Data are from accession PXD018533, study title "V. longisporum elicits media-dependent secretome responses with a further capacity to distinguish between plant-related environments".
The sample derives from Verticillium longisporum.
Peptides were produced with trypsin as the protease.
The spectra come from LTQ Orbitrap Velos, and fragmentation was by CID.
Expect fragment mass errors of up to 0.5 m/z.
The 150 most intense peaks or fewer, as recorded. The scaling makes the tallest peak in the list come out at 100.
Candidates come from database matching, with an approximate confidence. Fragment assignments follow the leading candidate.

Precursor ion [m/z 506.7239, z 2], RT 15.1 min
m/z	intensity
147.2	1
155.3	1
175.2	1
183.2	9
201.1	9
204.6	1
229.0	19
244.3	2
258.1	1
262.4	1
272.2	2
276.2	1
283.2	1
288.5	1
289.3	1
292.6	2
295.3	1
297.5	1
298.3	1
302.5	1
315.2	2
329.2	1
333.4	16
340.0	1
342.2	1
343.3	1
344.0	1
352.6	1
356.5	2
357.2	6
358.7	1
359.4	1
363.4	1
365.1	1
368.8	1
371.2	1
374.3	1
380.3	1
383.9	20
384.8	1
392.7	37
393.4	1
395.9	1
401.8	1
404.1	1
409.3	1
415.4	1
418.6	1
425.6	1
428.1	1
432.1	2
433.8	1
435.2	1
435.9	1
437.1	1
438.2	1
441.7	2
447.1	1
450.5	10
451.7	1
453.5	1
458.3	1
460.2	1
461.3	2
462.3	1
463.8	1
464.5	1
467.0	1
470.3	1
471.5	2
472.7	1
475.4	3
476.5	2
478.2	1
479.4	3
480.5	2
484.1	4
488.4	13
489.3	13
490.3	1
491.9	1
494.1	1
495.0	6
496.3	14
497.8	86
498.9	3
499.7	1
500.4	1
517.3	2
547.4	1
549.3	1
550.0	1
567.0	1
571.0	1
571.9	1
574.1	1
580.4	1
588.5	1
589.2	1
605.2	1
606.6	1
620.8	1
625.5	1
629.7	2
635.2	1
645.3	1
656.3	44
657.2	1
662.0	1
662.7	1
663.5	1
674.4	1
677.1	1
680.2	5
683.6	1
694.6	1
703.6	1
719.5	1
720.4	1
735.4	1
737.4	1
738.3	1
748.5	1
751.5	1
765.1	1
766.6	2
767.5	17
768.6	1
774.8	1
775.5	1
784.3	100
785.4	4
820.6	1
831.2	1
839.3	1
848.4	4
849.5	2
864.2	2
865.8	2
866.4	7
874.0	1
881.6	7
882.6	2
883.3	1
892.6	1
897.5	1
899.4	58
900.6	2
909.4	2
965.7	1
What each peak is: y(3) +GEK at 333.4, y(4) +Y at 496.3, y(5) +C[Carbamidomethyl] at 656.3, y(6) +Q at 784.3, y(6) 2+ at 392.7, y(7) +D at 899.4, y(7) 2+ at 450.5, b(2) +ID at 229.0, b(3) +Q at 357.2, b(7) at 866.4, y(4)-NH3 at 479.4, y(6)-H2O 2+ at 383.9, b(7)-H2O at 848.4, a(2) at 201.1, p-H2O 2+ at 497.8, y(5) M+1 at 657.2, y(6) M+1 at 785.4, b(7)-H2O M+1 at 849.5, y(7) M+1 at 900.6
Interpretation: IDQC[Carbamidomethyl]YGEK, probability 99%
Chemical formula: C42H65N11O16S; Precursor mass error: +0.1 ppm; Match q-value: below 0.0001; Neutral mass: 1011.433 Da